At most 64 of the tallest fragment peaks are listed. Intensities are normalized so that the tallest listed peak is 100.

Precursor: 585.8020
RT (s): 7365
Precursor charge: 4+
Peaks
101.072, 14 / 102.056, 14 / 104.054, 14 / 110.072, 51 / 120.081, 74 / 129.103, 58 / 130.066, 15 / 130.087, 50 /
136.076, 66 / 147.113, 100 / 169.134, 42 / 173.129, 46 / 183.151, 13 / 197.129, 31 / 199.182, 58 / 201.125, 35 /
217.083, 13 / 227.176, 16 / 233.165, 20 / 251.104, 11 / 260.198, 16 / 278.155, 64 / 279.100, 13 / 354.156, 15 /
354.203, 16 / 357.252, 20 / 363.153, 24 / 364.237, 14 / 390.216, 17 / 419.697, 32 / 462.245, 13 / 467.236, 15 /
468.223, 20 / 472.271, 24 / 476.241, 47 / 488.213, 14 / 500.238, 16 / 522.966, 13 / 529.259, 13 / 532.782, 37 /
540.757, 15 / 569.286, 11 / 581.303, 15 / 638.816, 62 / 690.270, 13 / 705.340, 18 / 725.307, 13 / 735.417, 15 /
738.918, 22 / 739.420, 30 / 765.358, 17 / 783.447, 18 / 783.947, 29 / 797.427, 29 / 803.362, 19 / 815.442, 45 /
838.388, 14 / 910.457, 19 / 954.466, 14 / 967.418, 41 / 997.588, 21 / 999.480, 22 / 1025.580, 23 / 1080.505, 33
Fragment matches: 147.113: y1, 120.081: immonium F, 278.155: y2, 638.816: y11²⁺, 129.103: y1-H2O, 199.182: a2, 110.072: immonium H, 130.087: y1-NH3, 476.241: b8²⁺, 173.129: internal LS-CO, 169.134: internal PV-CO, 967.418: y8, 532.782: b9²⁺, 201.125: internal LS, 1080.505: y9, 197.129: internal PV, 705.340: y18³⁺, 765.358: y6, 227.176: b2, 540.757: y9²⁺, 581.303: b10²⁺, 467.236: b8-H2O²⁺, 488.213: internal DSER, 104.054: immonium M, 364.237: b3, 102.056: immonium E, 217.083: internal SE, 529.259: y18⁴⁺
Ranking: {"LLHSFHSELPVLSDSERDMK": "secure, 99%"}
Modified residues: none | Molecular formula: C102H162N28O33S | Monoisotopic mass: 2339.1580 Da | Precursor mass error: +8.9 ppm | Matched intensity: 58% | From protein: Nuclear pore complex protein Nup88 (NUP88, Q99567) | Location: 643-662 | Species: Homo sapiens | Precursor neutral mass: 2339.179 Da

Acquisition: The biological material was derived from Homo sapiens. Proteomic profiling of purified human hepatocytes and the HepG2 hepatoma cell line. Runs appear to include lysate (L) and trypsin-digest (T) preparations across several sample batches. Conditions of this sample: method: Q Exactive, LC-MS/MS. Protease used: trypsin. Fragment ions were generated by HCD.